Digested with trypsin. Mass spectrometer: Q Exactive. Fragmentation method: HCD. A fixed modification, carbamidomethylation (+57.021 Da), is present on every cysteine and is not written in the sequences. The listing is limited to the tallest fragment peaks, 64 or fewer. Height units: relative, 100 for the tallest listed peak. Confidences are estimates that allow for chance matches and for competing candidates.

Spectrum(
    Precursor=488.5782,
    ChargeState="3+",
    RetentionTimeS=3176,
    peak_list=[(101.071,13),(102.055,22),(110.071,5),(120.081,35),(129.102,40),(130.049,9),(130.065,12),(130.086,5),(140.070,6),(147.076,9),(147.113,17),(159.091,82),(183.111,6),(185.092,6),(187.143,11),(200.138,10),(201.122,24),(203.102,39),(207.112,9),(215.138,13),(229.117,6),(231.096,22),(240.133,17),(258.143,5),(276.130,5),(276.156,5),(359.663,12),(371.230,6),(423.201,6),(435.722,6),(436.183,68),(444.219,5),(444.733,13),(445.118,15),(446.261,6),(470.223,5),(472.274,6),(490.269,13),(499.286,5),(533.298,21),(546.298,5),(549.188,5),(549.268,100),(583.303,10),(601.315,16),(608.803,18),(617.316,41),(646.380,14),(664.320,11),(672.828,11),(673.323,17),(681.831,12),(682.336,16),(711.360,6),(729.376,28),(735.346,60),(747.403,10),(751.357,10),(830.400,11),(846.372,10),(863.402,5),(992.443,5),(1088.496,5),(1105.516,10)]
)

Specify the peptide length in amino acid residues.
The peptide has 11 residues.

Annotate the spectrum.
{"y1": 147.113, "y2": 276.156, "y3": 436.183, "y4": 549.268, "y5": 735.346, "y6": 863.402, "y7": 992.443, "y8": 1105.516, "y9^2": 617.316, "y10^2": 681.831, "b2": 231.096, "b4": 472.274, "b5": 601.315, "b6": 729.376, "y1-H2O": 129.102, "y1-NH3": 130.086, "y2-H2O": 258.143, "y2-NH3^2": 130.065, "y5-NH3^2": 359.663, "y6-NH3": 846.372, "y6-H2O^2": 423.201, "y8-NH3": 1088.496, "y9-NH3^2": 608.803, "y10-H2O^2": 672.828, "y10-NH3^2": 673.323, "b5-H2O": 583.303, "b6-H2O": 711.360, "a2": 203.102, "int EKL": 371.230, "int KLEQ": 499.286, "immonium Q": 101.071, "immonium E": 102.055, "immonium W": 159.091, "y10^2 isotope": 682.336}

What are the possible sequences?
TEKLEQWLCEK
Chance of being right: 99%

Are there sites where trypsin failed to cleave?
The number of missed sites is 1: after K3.

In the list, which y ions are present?
y1, y2, y3, y4, y5, y6, y7, y8, y9 and y10.

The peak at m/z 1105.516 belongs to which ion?
m/z 1105.516 corresponds to y8, i.e. the last 8 residues (LEQWLCEK), charge 1+.